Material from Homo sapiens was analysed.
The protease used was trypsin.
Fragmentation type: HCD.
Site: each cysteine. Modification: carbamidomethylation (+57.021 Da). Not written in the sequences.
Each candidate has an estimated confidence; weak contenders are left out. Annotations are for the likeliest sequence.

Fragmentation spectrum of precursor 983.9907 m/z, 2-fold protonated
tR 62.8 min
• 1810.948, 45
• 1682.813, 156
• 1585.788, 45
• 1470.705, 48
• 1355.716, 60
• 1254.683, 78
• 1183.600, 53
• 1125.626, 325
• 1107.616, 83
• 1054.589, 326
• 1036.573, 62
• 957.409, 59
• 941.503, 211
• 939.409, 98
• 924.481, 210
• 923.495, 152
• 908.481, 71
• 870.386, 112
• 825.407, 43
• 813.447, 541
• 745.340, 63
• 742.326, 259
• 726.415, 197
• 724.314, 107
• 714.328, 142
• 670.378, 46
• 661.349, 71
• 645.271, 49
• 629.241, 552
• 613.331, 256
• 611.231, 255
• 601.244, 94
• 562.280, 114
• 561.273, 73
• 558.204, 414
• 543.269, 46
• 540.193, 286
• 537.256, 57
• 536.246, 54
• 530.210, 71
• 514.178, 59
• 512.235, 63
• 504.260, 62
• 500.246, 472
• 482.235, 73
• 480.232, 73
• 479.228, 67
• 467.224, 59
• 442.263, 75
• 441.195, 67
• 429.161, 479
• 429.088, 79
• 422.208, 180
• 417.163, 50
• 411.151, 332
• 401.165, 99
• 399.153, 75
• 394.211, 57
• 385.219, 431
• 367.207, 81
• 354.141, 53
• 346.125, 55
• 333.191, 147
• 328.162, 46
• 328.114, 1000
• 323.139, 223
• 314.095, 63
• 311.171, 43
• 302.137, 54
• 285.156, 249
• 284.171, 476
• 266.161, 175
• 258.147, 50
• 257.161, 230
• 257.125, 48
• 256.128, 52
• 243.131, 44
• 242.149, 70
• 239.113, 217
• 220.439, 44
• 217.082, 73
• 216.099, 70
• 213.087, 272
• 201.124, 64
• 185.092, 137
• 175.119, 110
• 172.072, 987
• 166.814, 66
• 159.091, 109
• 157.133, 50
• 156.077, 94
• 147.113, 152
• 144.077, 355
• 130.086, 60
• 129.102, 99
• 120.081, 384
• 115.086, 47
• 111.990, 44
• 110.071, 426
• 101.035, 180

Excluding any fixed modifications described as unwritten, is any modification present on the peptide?
Yes, it has carbamylation on the N-terminus.

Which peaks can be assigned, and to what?
147.113 is y1 | 284.171 is y2 | 385.219 is y3 | 500.246 is y4 | 613.331 is y5 | 726.415 is y6 | 813.447 is y7 | 941.503 is y8 | 1054.589 is y9 | 1125.626 is y10 | 1355.716 is y12 | 1682.813 is y15 | 101.035 is b1 | 172.072 is b2 | 285.156 is b3 | 129.102 is y1-H2O | 130.086 is y1-NH3 | 266.161 is y2-H2O | 367.207 is y3-H2O | 482.235 is y4-H2O | 923.495 is y8-H2O | 924.481 is y8-NH3 | 1036.573 is y9-H2O | 1107.616 is y10-H2O | 479.228 is b5-H2O | 144.077 is a2 | 257.161 is a3 | 185.092 is int PD-CO | 201.124 is int SL | 213.087 is int PD | 216.099 is int QS | 217.082 is int DT | 239.113 is int TH | 242.149 is int LQ | 302.137 is int TEA | 328.114 is int PDD | 346.125 is int DTE | 354.141 is int DTH | 417.163 is int DTEA | 429.161 is int PDDT | 441.195 is int LPDD | 442.263 is int LQSL | 467.224 is int IDTH | 558.204 is int PDDTE | 629.241 is int PDDTEA | 110.071 is immonium H

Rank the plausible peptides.
[+43.0058]-GALPDDTEALQSLIDTHK
Conf.: 0.99

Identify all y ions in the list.
y1, y2, y3, y4, y5, y6, y7, y8, y9, y10, y12 and y15.

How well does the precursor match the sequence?
The expected m/z is 983.9895, making the error +1.3 ppm.